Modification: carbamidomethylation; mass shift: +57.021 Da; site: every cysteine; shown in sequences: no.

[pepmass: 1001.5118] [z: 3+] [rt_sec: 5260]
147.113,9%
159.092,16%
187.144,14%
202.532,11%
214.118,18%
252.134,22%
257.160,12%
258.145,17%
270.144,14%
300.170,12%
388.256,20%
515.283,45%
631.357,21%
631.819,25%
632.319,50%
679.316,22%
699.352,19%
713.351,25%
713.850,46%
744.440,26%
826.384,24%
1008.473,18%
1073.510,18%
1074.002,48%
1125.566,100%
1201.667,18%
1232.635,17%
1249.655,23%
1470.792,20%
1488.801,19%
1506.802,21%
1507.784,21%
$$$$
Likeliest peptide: (+27.99)-GKQEAHFSLVHYAGTVDYNILGWLQK, probability 55% or GK(+27.99)QEAHFSLVHYAGTVDYNILGWLQK, probability 35%
The site of the modification is ambiguous.
Source protein: Myosin-7 (Myh7, Q91Z83)
Location: 571-596
Precursor neutral mass: 3001.514 Da
Explained peaks (best match): 147.113 (y1); 159.092 (immonium W); 214.118 (b2); 257.160 (y2-H2O); 258.145 (y2-NH3); 300.170 (internal WL); 388.256 (y3); 631.357 (y5); 631.819 (b11 2+); 679.316 (b6); 713.351 (b12 2+); 744.440 (y6); 826.384 (b7); 1073.510 (b19 2+); 1125.566 (b10); 1232.635 (y10-NH3); 1249.655 (y10); 1488.801 (y13-H2O); 1506.802 (y13)

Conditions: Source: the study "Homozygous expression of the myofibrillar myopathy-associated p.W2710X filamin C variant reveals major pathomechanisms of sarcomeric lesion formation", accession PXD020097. Species of origin: Mus musculus. Sample conditions: material: soleus muscle fiber sarcoplasm, laser-microdissected; extract: tryptic digest. The peptides come from proteins digested with trypsin. MS used: Q Exactive.